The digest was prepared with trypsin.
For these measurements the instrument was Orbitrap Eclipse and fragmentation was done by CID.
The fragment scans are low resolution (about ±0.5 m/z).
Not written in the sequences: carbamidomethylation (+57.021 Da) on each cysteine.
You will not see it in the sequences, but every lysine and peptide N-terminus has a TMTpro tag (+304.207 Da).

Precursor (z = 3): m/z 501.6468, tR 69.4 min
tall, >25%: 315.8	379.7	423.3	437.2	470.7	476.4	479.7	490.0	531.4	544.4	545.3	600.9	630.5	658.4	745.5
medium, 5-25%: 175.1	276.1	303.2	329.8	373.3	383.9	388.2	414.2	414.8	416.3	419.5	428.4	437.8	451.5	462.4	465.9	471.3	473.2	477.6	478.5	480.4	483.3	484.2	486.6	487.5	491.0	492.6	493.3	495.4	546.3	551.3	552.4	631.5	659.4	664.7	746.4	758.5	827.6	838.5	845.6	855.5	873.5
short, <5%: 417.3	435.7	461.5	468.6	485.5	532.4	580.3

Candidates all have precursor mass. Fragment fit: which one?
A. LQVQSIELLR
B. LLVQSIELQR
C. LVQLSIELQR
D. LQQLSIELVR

Best fit: B
Count of matched b and y ions: 3 for A, 15 for B, 11 for C and 4 for D.

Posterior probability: 99%
Fragment annotation:
| m/z | ion |
|---|---|
| 175.1 | y1 |
| 303.2 | y2 |
| 329.8 | y5++ |
| 373.3 | y6++ |
| 416.3 | y3 |
| 417.3 | y3 iso1 |
| 423.3 | b5++ |
| 428.4 | y7-H2O++ |
| 437.2 | y7++ |
| 479.7 | b6++ |
| 531.4 | b2 |
| 532.4 | b2 iso1 |
| 544.4 | b7++ |
| 545.3 | y4 |
| 546.3 | y4 iso1 |
| 600.9 | b8++ |
| 630.5 | b3 |
| 631.5 | b3 iso1 |
| 658.4 | y5 |
| 659.4 | y5 iso1 |
| 745.5 | y6 |
| 746.4 | y6 iso1 |
| 758.5 | b4 |
| 827.6 | b5-H2O |
| 845.6 | b5 |
| 855.5 | y7-H2O |
| 873.5 | y7 |